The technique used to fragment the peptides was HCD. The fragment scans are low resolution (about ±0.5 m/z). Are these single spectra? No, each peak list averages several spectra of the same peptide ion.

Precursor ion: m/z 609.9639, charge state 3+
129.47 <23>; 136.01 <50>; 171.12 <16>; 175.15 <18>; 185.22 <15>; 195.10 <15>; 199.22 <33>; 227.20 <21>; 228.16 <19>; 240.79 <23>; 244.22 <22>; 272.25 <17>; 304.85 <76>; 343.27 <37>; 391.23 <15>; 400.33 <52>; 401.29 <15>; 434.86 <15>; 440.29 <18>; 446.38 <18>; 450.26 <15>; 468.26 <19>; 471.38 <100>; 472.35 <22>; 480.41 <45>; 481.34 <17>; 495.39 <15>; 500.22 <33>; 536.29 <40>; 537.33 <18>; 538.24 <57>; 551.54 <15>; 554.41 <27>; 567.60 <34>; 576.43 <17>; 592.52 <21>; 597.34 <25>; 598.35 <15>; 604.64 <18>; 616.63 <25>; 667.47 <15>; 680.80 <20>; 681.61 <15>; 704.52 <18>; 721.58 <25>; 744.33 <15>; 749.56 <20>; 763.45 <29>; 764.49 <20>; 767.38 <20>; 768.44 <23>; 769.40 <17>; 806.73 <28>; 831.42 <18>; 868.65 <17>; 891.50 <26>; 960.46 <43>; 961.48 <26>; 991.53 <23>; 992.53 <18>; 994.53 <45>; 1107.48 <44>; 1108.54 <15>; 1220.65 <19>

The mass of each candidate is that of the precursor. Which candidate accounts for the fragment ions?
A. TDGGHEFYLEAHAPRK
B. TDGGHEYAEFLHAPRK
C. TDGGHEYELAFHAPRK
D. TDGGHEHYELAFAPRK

(B)
b and y ions matched to peaks: 12 for A, 19 for B, 12 for C and 10 for D.

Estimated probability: 99%
Fragment matches:
- y3, 400.33
- y4, 471.38
- y5^2+, 304.85
- y6, 721.58
- y7, 868.65
- y7^2+, 434.86
- y10^2+, 616.63
- y11^2+, 680.80
- y12^2+, 749.56
- y12^3+, 500.22
- y14^2+, 806.73
- y14^3+, 538.24
- b5, 468.26
- b6, 597.34
- b8, 831.42
- b9, 960.46
- b10, 1107.48
- b10^2+, 554.41
- b11, 1220.65
- b14^2+, 763.45
- y6-NH3, 704.52
- b2-H2O, 199.22
- b5-H2O, 450.26
- a5, 440.29
- Imm-Y, 136.01
- y3 isotope, 401.29
- y4 isotope, 472.35
- b9 isotope, 961.48
- b10 isotope, 1108.54